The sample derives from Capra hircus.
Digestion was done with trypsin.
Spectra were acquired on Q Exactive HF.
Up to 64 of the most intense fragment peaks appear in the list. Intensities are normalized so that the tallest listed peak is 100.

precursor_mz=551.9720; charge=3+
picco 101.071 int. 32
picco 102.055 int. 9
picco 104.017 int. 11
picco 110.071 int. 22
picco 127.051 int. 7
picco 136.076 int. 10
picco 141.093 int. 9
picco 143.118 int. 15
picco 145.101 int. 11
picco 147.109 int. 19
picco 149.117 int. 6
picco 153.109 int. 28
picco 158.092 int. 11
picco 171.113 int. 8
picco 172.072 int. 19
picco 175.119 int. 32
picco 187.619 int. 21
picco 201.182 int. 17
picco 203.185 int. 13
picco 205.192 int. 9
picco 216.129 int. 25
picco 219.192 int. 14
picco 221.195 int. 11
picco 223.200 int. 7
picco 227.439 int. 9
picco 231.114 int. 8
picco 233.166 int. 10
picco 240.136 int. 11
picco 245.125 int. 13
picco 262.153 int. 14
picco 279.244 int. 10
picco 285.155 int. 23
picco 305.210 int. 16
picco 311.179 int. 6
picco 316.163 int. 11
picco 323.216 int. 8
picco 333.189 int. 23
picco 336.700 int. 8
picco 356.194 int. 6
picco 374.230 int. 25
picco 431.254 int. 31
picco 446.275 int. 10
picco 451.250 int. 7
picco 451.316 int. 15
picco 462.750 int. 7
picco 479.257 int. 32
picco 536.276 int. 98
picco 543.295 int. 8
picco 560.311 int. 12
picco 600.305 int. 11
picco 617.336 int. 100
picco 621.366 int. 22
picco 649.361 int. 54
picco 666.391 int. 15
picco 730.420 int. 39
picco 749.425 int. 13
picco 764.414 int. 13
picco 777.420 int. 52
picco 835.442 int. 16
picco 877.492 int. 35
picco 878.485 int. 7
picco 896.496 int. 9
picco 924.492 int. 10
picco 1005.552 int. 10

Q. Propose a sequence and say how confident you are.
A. [iTRAQ8plex]-C[Propionamide]GLQFLGNIASR
How sure: very likely
Also possible: none in contention

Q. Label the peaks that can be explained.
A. 101.071 (immonium Q), 143.118 (int. GL-CO), 158.092 (y1-NH3), 171.113 (int. GL), 172.072 (int. GN), 175.119 (y1), 245.125 (y2-NH3), 262.153 (y2), 285.155 (int. LGN), 305.210 (cleaved tag), 316.163 (y3-NH3), 333.189 (y3), 356.194 (int. GNIA), 446.275 (y4), 479.257 (b1), 536.276 (b2), 543.295 (y5-NH3), 560.311 (y5), 600.305 (y6-NH3), 617.336 (y6), 621.366 (a3), 649.361 (b3), 730.420 (y7), 749.425 (a4), 777.420 (b4), 877.492 (y8), 896.496 (a5), 924.492 (b5), 1005.552 (y9)